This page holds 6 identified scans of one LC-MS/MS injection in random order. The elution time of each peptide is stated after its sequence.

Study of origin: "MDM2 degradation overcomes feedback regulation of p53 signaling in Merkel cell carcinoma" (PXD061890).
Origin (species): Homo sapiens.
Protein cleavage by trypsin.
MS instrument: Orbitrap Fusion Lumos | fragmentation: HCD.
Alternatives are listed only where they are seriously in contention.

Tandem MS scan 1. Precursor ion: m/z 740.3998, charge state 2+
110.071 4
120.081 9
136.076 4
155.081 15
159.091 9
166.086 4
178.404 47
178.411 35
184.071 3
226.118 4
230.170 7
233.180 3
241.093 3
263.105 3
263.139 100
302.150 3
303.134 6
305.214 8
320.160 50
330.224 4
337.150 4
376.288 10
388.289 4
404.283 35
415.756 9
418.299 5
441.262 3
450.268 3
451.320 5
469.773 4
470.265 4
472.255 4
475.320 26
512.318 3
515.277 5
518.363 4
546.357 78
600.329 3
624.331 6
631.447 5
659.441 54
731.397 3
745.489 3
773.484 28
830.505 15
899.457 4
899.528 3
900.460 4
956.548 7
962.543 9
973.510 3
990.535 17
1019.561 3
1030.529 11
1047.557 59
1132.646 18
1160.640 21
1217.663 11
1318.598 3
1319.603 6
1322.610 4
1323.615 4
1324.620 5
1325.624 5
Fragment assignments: immonium F at 120.081 | internal-GP at 155.081 | y1 at 166.086 | y2 at 263.139 | y3-H2O at 302.150 | whole tag at 305.214 | y3 at 320.160 | a1 at 376.288 | b1 at 404.283 | b2 at 475.320 | a3 at 518.363 | b3 at 546.357 | a4 at 631.447 | b4 at 659.441 | prec-H2O^2+ at 731.397 | a5 at 745.489 | b5 at 773.484 | b6 at 830.505 | a7 at 962.543 | b7-NH3 at 973.510 | b7 at 990.535 | a8 at 1019.561 | b8-NH3 at 1030.529 | b8 at 1047.557 | a9 at 1132.646 | b9 at 1160.640 | b10 at 1217.663
Proposed sequence: [TMTpro]-VAAINGC[Carbamidomethyl]GIGPF [near certain, 99%]
RT: 63.1 min

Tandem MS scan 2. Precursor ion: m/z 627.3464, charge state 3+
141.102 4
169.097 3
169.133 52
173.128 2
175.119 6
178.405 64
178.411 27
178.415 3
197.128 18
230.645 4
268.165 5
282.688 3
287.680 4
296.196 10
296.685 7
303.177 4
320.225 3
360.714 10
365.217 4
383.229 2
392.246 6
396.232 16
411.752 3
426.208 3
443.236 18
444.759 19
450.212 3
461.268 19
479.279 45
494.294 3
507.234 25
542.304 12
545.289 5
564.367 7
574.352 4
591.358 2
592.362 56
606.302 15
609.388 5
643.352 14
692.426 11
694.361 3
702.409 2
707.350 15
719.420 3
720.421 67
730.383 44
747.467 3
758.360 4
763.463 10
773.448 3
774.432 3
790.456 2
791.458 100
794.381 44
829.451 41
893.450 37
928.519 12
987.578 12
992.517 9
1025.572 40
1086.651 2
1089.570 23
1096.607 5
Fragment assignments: internal-AP-CO at 141.102 | internal-AP at 169.097 | internal-PV-CO at 169.133 | y1 at 175.119 | internal-PV at 197.128 | internal-APV at 268.165 | internal-PVV at 296.196 | y2 at 303.177 | internal-PVVS at 383.229 | b1 at 392.246 | y4-CH4SO at 443.236 | y3 at 450.212 | b2-H2O at 461.268 | b2 at 479.279 | y4 at 507.234 | y5-CH4SO at 542.304 | y10^2+ at 545.289 | a3 at 564.367 | b3-H2O at 574.352 | b3 at 592.362 | y5 at 606.302 | y6-CH4SO at 643.352 | a4 at 692.426 | b4-H2O at 702.409 | y6 at 707.350 | b4 at 720.421 | y7-CH4SO at 730.383 | a5 at 763.463 | b5-H2O at 773.448 | b5-NH3 at 774.432 | b5 at 791.458 | y7 at 794.381 | y8-CH4SO at 829.451 | y8 at 893.450 | y9-CH4SO at 928.519 | b7 at 987.578 | y9 at 992.517 | y10-CH4SO at 1025.572 | b8 at 1086.651 | y10 at 1089.570 | y11-CH4SO at 1096.607
Proposed sequence: [TMTpro]-SSLQAPVVSTVGM[Oxidation]QR [near certain, 99%]
RT: 23.9 min

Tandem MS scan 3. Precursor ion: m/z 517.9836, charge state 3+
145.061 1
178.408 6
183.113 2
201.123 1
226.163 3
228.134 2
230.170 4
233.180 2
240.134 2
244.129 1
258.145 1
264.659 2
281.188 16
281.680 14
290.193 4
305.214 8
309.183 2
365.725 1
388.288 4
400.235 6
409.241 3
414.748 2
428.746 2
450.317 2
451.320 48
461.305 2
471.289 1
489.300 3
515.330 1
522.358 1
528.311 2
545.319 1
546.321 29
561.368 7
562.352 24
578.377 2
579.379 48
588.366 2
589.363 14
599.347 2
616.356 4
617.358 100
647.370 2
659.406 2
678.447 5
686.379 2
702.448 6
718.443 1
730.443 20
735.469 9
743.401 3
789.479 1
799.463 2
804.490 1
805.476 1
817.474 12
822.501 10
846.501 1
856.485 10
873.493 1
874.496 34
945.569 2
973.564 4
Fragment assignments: internal-SG at 145.061 | internal-IS-H2O at 183.113 | internal-IS at 201.123 | y1^2+ at 226.163 | internal-VQ at 228.134 | internal-ISG-H2O at 240.134 | internal-SGV at 244.129 | internal-ISG at 258.145 | y2-NH3^2+ at 281.680 | y2^2+ at 290.193 | whole tag at 305.214 | y1 at 451.320 | a2 at 461.305 | b2-H2O at 471.289 | b2 at 489.300 | b3-H2O at 528.311 | b3 at 546.321 | y2-H2O at 561.368 | y2-NH3 at 562.352 | y2 at 579.379 | a4 at 589.363 | b4-H2O at 599.347 | b4 at 617.358 | y3 at 678.447 | a5 at 702.448 | y4-NH3 at 718.443 | b5 at 730.443 | y4 at 735.469 | a6 at 789.479 | b6-H2O at 799.463 | y5-H2O at 804.490 | y5-NH3 at 805.476 | b6 at 817.474 | y5 at 822.501 | a7 at 846.501 | b7-H2O at 856.485 | b7 at 874.496 | a8 at 945.569 | b8 at 973.564
Proposed sequence: [TMTpro]-PSGAISGVQK[TMTpro] [near certain, 99%]
RT: 16.0 min

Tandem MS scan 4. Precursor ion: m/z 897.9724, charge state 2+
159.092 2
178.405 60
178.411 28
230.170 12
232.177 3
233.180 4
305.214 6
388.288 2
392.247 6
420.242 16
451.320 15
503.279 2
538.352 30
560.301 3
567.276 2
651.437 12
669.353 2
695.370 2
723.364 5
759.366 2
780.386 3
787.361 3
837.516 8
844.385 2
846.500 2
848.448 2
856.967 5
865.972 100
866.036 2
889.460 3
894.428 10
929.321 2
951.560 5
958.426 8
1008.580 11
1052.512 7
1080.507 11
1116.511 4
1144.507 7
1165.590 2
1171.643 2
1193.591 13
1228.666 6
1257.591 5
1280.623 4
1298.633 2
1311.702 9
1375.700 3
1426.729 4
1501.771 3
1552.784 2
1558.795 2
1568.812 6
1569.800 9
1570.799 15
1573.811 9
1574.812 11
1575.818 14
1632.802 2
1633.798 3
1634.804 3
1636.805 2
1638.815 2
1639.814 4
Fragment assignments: immonium W at 159.092 | whole tag at 305.214 | a1 at 392.247 | b1 at 420.242 | y1 at 451.320 | b2-CH4SO at 503.279 | y2 at 538.352 | b3-CH4SO at 560.301 | b2 at 567.276 | y3 at 651.437 | b4-CH4SO at 723.364 | a4 at 759.366 | b5-CH4SO at 780.386 | b4 at 787.361 | y4 at 837.516 | b5 at 844.385 | prec-CH4SO^2+ at 865.972 | prec-NH3^2+ at 889.460 | b6-CH4SO at 894.428 | y5 at 951.560 | b6 at 958.426 | y6 at 1008.580 | b7-CH4SO at 1080.507 | a7 at 1116.511 | b7 at 1144.507 | y7 at 1171.643 | b8-CH4SO at 1193.591 | y8 at 1228.666 | b8 at 1257.591 | b9-CH4SO at 1280.623 | y9-CH4SO at 1311.702 | y9 at 1375.700
Proposed sequence: [TMTpro]-DM[Oxidation]GYGNWISK[TMTpro] [near certain, 99%]
RT: 29.7 min

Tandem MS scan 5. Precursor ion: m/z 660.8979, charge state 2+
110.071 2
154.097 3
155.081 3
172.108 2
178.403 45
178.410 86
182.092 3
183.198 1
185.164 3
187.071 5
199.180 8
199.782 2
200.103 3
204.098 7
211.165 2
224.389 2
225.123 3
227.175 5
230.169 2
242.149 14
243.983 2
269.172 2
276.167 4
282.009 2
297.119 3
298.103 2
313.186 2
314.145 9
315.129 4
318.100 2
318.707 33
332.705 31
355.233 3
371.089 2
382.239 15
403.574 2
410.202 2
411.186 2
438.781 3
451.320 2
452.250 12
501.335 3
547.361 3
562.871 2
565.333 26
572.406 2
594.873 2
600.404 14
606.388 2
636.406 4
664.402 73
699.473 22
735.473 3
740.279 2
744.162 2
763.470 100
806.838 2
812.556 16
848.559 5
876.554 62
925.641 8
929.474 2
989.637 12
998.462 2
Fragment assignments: internal-QA-CO at 172.108 | y2-NH3 at 187.071 | internal-LL-CO at 199.180 | internal-QA at 200.103 | y2 at 204.098 | internal-LL at 227.175 | internal-LQ at 242.149 | internal-LQA at 313.186 | y3-H2O at 314.145 | y3-NH3 at 315.129 | internal-LLQ at 355.233 | b1 at 452.250 | b2-CH4SO at 501.335 | b2 at 565.333 | b3-CH4SO at 600.404 | a3 at 636.406 | b3 at 664.402 | b4-CH4SO at 699.473 | a4 at 735.473 | b4 at 763.470 | b5-CH4SO at 812.556 | a5 at 848.559 | b5 at 876.554 | b6-CH4SO at 925.641 | b6 at 989.637
Proposed sequence: [TMTpro]-M[Oxidation]LVVLLQAN [near certain, 99%]
RT: 64.5 min

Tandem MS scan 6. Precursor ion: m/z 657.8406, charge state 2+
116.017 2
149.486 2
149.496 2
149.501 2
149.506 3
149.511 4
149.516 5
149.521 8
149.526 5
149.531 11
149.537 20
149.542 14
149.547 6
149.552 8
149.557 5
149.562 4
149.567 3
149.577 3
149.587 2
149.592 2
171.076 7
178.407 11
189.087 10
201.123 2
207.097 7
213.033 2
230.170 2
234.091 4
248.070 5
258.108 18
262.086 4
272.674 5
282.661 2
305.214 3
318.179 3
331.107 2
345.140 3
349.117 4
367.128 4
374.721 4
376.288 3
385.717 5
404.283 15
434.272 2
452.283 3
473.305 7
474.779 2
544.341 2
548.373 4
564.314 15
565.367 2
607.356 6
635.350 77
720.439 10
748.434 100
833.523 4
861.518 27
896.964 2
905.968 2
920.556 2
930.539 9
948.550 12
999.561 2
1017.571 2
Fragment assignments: y2-H2O at 189.087 | internal-LS at 201.123 | y2 at 207.097 | internal-C[Carbamidomethyl]T-CO at 234.091 | internal-SC[Carbamidomethyl] at 248.070 | internal-C[Carbamidomethyl]T at 262.086 | whole tag at 305.214 | y3-H2O at 349.117 | y3 at 367.128 | a1 at 376.288 | b1 at 404.283 | b2 at 564.314 | a3 at 607.356 | b3 at 635.350 | a4 at 720.439 | b4 at 748.434 | a5 at 833.523 | b5 at 861.518 | a6 at 920.556 | b6-H2O at 930.539 | b6 at 948.550
Proposed sequence: [TMTpro]-VC[Carbamidomethyl]ALLSC[Carbamidomethyl]TS [near certain, 99%]
RT: 41.5 min